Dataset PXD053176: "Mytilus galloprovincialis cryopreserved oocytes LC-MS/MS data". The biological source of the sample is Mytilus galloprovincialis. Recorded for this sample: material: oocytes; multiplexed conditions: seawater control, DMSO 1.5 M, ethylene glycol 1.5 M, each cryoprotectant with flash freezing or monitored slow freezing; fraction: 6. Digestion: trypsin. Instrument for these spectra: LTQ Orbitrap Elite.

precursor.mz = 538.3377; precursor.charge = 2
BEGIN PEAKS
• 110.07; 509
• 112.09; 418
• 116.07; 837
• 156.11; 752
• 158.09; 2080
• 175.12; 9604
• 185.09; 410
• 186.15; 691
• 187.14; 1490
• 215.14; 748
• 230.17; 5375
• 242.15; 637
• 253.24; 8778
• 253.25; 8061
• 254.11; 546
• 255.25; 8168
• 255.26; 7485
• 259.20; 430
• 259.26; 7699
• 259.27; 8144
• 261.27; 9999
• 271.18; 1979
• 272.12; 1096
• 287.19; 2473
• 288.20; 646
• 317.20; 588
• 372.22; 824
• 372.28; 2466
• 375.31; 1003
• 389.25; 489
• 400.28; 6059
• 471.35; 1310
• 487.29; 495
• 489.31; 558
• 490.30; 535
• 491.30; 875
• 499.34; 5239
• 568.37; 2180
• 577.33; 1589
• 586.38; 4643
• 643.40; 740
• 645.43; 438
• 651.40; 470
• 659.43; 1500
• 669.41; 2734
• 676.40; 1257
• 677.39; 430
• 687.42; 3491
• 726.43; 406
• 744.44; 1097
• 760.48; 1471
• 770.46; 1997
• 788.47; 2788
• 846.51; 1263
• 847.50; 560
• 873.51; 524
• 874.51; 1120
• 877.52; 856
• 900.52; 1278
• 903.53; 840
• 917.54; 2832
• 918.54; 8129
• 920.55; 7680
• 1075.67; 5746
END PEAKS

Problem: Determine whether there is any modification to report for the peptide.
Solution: Yes. Modification(s): a TMT 6/10/11-plex tag on the N-terminus.

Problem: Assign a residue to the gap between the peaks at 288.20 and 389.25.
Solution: Taking the difference yields 101.05, in agreement with threonine (T), residue mass 101.05.

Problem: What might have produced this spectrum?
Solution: (+229.16)-GLVSTTLR
Match confidence: almost certain

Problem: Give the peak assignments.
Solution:
m/z 175.12: y1
m/z 400.28: b2
m/z 1075.67: p
m/z 230.17: whole tag
m/z 499.34: b3
m/z 586.38: b4
m/z 687.42: b5
m/z 788.47: b6
m/z 669.41: b5-H2O
m/z 287.19: b1
m/z 372.28: a2
m/z 568.37: b4-H2O
m/z 158.09: y1-NH3
m/z 770.46: b6-H2O
m/z 271.18: y2-NH3
m/z 577.33: y5
m/z 659.43: a5
m/z 760.48: a6
m/z 471.35: a3
m/z 676.40: y6
m/z 372.22: y3-NH3
m/z 288.20: y2
m/z 490.30: y4
m/z 389.25: y3
m/z 259.20: a1
m/z 112.09: imm R-NH3

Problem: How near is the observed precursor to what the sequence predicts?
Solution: Calculated m/z: 538.3373; error: +0.8 ppm.

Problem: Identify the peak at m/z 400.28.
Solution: m/z 400.28 is due to b2, that is, the first 2 residues (GL), charge 1+.